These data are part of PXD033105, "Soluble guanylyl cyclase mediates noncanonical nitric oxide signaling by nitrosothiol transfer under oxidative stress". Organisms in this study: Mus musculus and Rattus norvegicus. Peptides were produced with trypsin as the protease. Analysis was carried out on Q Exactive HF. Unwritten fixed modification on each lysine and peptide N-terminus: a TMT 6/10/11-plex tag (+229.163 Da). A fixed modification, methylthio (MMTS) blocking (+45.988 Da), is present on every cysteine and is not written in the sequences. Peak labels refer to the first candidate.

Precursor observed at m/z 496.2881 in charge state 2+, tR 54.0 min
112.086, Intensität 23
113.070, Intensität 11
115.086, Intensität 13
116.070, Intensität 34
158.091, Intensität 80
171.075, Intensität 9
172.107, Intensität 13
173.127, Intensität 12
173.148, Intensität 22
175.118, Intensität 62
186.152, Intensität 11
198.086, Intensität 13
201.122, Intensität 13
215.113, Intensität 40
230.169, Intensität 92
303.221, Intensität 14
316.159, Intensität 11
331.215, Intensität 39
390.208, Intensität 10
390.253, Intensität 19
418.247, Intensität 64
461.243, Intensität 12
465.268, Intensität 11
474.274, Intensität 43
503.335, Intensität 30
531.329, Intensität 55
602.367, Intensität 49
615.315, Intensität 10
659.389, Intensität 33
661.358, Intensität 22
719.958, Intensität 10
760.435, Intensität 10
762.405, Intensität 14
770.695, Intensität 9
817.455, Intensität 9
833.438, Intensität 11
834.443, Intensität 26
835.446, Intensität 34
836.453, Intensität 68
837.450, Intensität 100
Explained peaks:
mz,ion
175.12,y1
390.21,y4
461.24,y5
661.36,y7
331.22,b1
418.25,b2
531.33,b3
602.37,b4
659.39,b5
760.44,b6
817.46,b7
158.09,y1-17
215.11,y2-17
316.16,y3-17
303.22,a1
390.25,a2
503.34,a3
173.13,SL-28 internal
201.12,SL internal
112.09,immonium R-17
230.17,cleaved tag
Assignment: TSLAGTGR (very high)
PTMs: only the fixed ones; Formula: C38[13C]4H75N12[15N]O14; Calculated monoisotopic mass: 990.5661 Da; Error: -4.5 ppm; From protein: Myosin-binding protein C, cardiac-type (Mybpc3, P56741); Position in protein: 278-285; Organism: Rattus norvegicus; Residues the ladder does not order: none